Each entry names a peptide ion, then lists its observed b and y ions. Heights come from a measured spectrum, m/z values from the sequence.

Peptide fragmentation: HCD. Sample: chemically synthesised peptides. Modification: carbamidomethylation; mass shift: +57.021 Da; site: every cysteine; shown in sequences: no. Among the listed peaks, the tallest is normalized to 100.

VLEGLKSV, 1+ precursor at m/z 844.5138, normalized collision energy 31
213.160 Th / 52 "b2"
333.213 Th / 98 "y3"
342.202 Th / 14 "b3"
399.224 Th / 100 "b4"
446.297 Th / 9 "y4"
503.319 Th / 30 "y5"
512.308 Th / 42 "b5"
632.361 Th / 25 "y6"
640.403 Th / 16 "b6"
727.435 Th / 57 "b7"
745.445 Th / 19 "y7"

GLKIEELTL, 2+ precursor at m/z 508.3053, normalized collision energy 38
132.102 Th / 98 "y1"
171.113 Th / 10 "b2"
233.150 Th / 100 "y2"
299.208 Th / 13 "b3"
392.234 Th / 3 "b7++"
412.292 Th / 45 "b4"
442.758 Th / 3 "b8++"
541.334 Th / 27 "b5"
670.377 Th / 59 "b6"
783.461 Th / 18 "b7"
845.498 Th / 2 "y7"
884.509 Th / 3 "b8"

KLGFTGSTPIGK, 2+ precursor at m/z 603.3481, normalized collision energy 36
147.113 Th / 14 "y1"
204.134 Th / 83 "y2"
242.186 Th / 11 "b2"
299.208 Th / 4 "b3"
317.218 Th / 12 "y3"
414.271 Th / 100 "y4"
446.276 Th / 4 "b4"
515.319 Th / 11 "y5"
547.324 Th / 3 "b5"
604.345 Th / 3 "b6"
659.372 Th / 18 "y7"
691.377 Th / 7 "b7"
760.420 Th / 24 "y8"
792.425 Th / 38 "b8"
889.478 Th / 3 "b9"
907.488 Th / 8 "y9"
964.510 Th / 49 "y10"
1002.562 Th / 8 "b10"
1059.583 Th / 4 "b11"
1077.594 Th / 20 "y11"

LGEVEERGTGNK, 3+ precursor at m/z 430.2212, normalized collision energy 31
147.113 Th / 9 "y1"
171.113 Th / 11 "b2"
261.156 Th / 3 "y2"
300.155 Th / 3 "b3"
316.677 Th / 1 "y6++"
318.177 Th / 3 "y3"
381.199 Th / 6 "y7++"
445.720 Th / 11 "y8++"
476.246 Th / 3 "y5"
486.243 Th / 2 "b9++"
495.254 Th / 26 "y9++"
559.775 Th / 17 "y10++"
588.286 Th / 100 "y11++"
632.347 Th / 3 "y6"
761.390 Th / 7 "y7"
890.433 Th / 14 "y8"
971.479 Th / 1 "b9"
989.501 Th / 6 "y9"

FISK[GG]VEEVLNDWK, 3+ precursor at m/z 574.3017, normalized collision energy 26
147.113 Th / 12 "y1"
261.160 Th / 22 "b2"
333.192 Th / 14 "y2"
338.177 Th / 5 "y5++"
409.724 Th / 4 "b6++"
474.245 Th / 4 "b7++"
523.779 Th / 3 "b8++"
562.262 Th / 29 "y4"
675.346 Th / 48 "y5"
687.357 Th / 11 "y10++"
689.398 Th / 9 "b5"
730.873 Th / 100 "y11++"
774.414 Th / 18 "y6"
787.415 Th / 13 "y12++"
818.441 Th / 4 "b6"
903.457 Th / 18 "y7"
947.483 Th / 11 "b7"
1032.500 Th / 12 "y8"
1046.552 Th / 11 "b8"
1131.568 Th / 12 "y9"

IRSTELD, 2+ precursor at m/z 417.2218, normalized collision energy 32
134.045 Th / 28 "y1"
247.129 Th / 6 "y2"
270.192 Th / 3 "b2"
294.161 Th / 1 "b5++"
357.224 Th / 1 "b3"
458.272 Th / 10 "b4"
587.315 Th / 100 "b5"
700.399 Th / 13 "b6"

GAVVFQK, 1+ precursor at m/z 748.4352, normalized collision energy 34
129.066 Th / 2 "b2"
147.113 Th / 13 "y1"
228.134 Th / 100 "b3"
275.171 Th / 27 "y2"
327.203 Th / 50 "b4"
422.240 Th / 67 "y3"
474.271 Th / 18 "b5"
521.308 Th / 28 "y4"
602.330 Th / 3 "b6"
620.377 Th / 6 "y5"

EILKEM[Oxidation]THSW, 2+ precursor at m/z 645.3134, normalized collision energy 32
205.097 Th / 34 "y1"
243.134 Th / 100 "b2"
292.129 Th / 80 "y2"
356.218 Th / 10 "b3"
429.188 Th / 32 "y3"
467.708 Th / 24 "y7++"
484.313 Th / 3 "b4"
499.752 Th / 26 "b8++"
524.250 Th / 48 "y8++"
530.236 Th / 18 "y4"
543.268 Th / 43 "b9++"
580.792 Th / 11 "y9++"
677.271 Th / 19 "y5"
760.391 Th / 5 "b6"
806.314 Th / 52 "y6"
861.439 Th / 13 "b7"
934.409 Th / 54 "y7"
998.498 Th / 10 "b8"
1047.493 Th / 49 "y8"
1085.530 Th / 3 "b9"

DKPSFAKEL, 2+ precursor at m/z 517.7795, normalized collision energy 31
132.102 Th / 6 "y1"
244.129 Th / 37 "b2"
261.145 Th / 3 "y2"
341.182 Th / 2 "b3"
387.711 Th / 2 "b7++"
389.239 Th / 16 "y3"
396.219 Th / 50 "y7++"
452.232 Th / 9 "b8++"
460.277 Th / 22 "y4"
575.282 Th / 2 "b5"
607.345 Th / 7 "y5"
646.320 Th / 5 "b6"
694.377 Th / 15 "y6"
774.414 Th / 12 "b7"
791.430 Th / 100 "y7"
903.457 Th / 2 "b8"

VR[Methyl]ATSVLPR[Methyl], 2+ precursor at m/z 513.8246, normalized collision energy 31
189.135 Th / 39 "y1"
270.192 Th / 7 "b2"
286.187 Th / 20 "y2"
341.230 Th / 2 "b3"
399.271 Th / 11 "y3"
464.290 Th / 3 "y8++"
529.309 Th / 3 "b5"
585.372 Th / 15 "y5"
628.378 Th / 32 "b6"
686.420 Th / 27 "y6"
741.462 Th / 100 "b7"
757.457 Th / 87 "y7"
838.515 Th / 13 "b8"

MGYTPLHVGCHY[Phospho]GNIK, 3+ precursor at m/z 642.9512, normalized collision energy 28
147.113 Th / 11 "y1"
189.069 Th / 18 "b2"
260.197 Th / 6 "y2"
352.133 Th / 15 "b3"
431.261 Th / 2 "y4"
453.180 Th / 6 "b4"
564.239 Th / 5 "y9++"
627.281 Th / 8 "b11++"
632.768 Th / 20 "y10++"
674.291 Th / 5 "y5"
689.310 Th / 8 "y11++"
737.837 Th / 100 "y12++"
788.361 Th / 34 "y13++"
800.376 Th / 2 "b7"
811.350 Th / 2 "y6"
834.328 Th / 2 "b14++"
869.892 Th / 16 "y14++"
898.403 Th / 63 "y15++"
1028.402 Th / 18 "y8"
1127.470 Th / 9 "y9"
1264.529 Th / 3 "y10"

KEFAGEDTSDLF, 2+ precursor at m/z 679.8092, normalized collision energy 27
166.086 Th / 34 "y1"
258.145 Th / 3 "b2"
279.170 Th / 20 "y2"
405.213 Th / 5 "b3"
439.698 Th / 4 "b8++"
476.250 Th / 9 "b4"
533.272 Th / 2 "b5"
540.728 Th / 7 "b10++"
597.270 Th / 2 "b11++"
662.314 Th / 12 "b6"
777.341 Th / 11 "b7"
878.389 Th / 7 "b8"
965.421 Th / 6 "b9"
1080.448 Th / 100 "b10"
1193.532 Th / 28 "b11"

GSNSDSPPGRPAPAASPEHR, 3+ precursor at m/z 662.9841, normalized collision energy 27
259.104 Th / 3 "b3"
312.178 Th / 4 "y2"
346.136 Th / 7 "b4"
432.720 Th / 13 "y8++"
461.163 Th / 8 "b5"
478.215 Th / 4 "b10++"
516.765 Th / 6 "y10++"
538.273 Th / 3 "y4"
548.195 Th / 10 "b6"
562.260 Th / 4 "b12++"
623.326 Th / 3 "y12++"
625.305 Th / 2 "y5"
671.852 Th / 16 "y13++"
696.342 Th / 3 "y6"
720.379 Th / 100 "y14++"
763.895 Th / 59 "y15++"
821.408 Th / 36 "y16++"
864.432 Th / 12 "y8"
864.924 Th / 24 "y17++"
921.946 Th / 4 "y18++"
955.423 Th / 4 "b10"
1032.522 Th / 7 "y10"